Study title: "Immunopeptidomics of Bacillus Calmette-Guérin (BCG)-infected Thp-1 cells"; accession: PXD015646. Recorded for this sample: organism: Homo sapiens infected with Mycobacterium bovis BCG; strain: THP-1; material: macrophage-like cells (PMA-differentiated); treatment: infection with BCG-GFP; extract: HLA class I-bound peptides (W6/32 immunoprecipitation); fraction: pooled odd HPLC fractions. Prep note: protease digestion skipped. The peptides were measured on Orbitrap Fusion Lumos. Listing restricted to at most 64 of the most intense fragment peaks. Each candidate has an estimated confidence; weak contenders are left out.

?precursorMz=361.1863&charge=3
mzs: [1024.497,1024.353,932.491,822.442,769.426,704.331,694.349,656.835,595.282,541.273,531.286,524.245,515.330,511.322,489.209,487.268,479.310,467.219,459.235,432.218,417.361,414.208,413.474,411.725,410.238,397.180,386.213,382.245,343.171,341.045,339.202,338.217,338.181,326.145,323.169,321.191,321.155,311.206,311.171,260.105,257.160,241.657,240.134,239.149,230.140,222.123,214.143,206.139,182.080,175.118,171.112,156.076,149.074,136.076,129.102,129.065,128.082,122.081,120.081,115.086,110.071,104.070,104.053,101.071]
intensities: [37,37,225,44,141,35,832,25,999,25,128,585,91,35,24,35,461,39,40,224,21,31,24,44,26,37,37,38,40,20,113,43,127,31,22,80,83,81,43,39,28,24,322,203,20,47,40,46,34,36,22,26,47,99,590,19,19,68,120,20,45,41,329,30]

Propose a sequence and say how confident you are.
- MQKVAGERY | 99%

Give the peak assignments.
immonium Q = 101.071, immonium M = 104.053, AG internal = 129.065, immonium Y = 136.076, VA internal = 171.112, y1 = 182.080, QK internal = 257.160, b2 = 260.105, y2-NH3 = 321.155, y2 = 338.181, GER internal = 343.171, y7 2+ = 411.725, AGER internal = 414.208, y3 = 467.219, b4 = 487.268, y4 = 524.245, b5-NH3 = 541.273, y5 = 595.282, y6 = 694.349, y7 = 822.442, y8-H2O = 932.491